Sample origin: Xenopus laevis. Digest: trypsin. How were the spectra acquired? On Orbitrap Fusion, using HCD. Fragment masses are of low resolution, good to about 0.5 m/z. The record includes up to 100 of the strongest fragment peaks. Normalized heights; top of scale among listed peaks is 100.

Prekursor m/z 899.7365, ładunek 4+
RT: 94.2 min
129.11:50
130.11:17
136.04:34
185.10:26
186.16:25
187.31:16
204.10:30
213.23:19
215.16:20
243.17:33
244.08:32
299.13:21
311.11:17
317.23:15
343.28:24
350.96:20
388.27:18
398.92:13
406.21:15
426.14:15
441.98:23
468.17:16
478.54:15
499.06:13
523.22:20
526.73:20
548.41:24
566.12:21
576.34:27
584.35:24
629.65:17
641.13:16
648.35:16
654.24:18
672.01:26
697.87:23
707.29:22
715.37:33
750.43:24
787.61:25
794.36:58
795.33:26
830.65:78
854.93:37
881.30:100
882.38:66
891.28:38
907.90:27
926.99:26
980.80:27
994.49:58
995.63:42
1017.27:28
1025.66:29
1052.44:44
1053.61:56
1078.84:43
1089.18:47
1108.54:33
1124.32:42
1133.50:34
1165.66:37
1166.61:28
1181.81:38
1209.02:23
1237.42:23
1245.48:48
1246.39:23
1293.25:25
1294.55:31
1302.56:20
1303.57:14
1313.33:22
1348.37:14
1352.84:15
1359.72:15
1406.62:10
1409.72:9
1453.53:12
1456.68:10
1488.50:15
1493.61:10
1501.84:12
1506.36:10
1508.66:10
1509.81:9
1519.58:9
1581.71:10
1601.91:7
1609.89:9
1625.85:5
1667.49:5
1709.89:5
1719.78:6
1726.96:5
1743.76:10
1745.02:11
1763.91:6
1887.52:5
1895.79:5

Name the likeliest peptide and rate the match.
LTSSPPRDVVIEVDDTKPLLANQLLSSMSTAIGK
Conf.: confident

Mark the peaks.
y2 at 204.10 | y3 at 317.23 | y4 at 388.27 | y6 at 576.34 | y7 at 707.29 | y8 at 794.36 | y9 at 881.30 | y10 at 994.49 | y17 at 1743.76 | b2 at 215.16 | b10 at 1052.44 | b10^2+ at 526.73 | b11 at 1165.66 | b12 at 1294.55 | b14 at 1508.66 | b17^2+ at 926.99 | b21^2+ at 1124.32 | b23^2+ at 1245.48 | b23^3+ at 830.65 | y1-18 at 129.11 | y3-18 at 299.13 | y17-17 at 1726.96 | y25-18^2+ at 1313.33 | b28-18^2+ at 1501.84 | y8 isotope at 795.33 | y9 isotope at 882.38 | y10 isotope at 995.63 | b11 isotope at 1166.61 | b14 isotope at 1509.81

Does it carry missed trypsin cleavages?
1, C-terminal to R7.

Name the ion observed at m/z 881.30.
Peak m/z 881.30 -> y9: the last 9 residues (SSMSTAIGK), charge 1+.

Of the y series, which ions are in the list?
y2, y3, y4, y6, y7, y8, y9, y10 and y17.